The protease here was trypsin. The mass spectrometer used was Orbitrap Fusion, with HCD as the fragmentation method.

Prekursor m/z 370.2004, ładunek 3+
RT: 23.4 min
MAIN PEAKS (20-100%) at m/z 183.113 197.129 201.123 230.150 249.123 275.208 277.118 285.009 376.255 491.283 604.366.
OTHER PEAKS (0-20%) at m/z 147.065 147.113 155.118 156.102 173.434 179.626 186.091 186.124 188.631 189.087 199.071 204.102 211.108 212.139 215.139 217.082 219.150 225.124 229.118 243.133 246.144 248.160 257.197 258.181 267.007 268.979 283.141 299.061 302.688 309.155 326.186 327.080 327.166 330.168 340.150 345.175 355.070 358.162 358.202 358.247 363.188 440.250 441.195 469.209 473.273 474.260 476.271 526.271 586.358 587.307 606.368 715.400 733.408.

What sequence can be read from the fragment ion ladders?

Charge 3+ and m/z 370.2004 put the neutral mass of the precursor at 1107.579 Da.

y series, read from the C-terminus, starting from water plus a proton (19.018):
y1 147.113: +128.095 = K
y2 275.208: +128.095 = K
y3 376.255: +101.047 = T
y4 491.283: +115.028 = D
y5 604.366: +113.083 = L/I
y6 733.408: +129.042 = E
The whole peptide (MH+) lies 375.18 above the last y ion, matching a stretch of undetermined residues

Partial sequence: [375.18 Da]ELDTKK. Any L could be I.

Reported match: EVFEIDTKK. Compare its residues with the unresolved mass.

375.18: EVF, 375.179 by calculation
Its calculated mass is 1107.581 Da, and the precursor gives 1107.579.

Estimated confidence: near certain
Fragment assignments:
147.11,y1
179.63,y3-H2O^2
188.63,y3^2
201.12,a2
211.11,b2-H2O
229.12,b2
246.14,y4^2
257.20,y2-H2O
258.18,y2-NH3
275.21,y2
302.69,y5^2
327.17,internal-DTK-H2O
330.17,internal-IDT
340.15,internal-EID-H2O
345.18,internal-DTK
358.16,internal-EID
358.20,y6-H2O^2
358.25,y3-H2O
376.26,y3
473.27,y4-H2O
474.26,y4-NH3
491.28,y4
586.36,y5-H2O
604.37,y5
715.40,y6-H2O
733.41,y6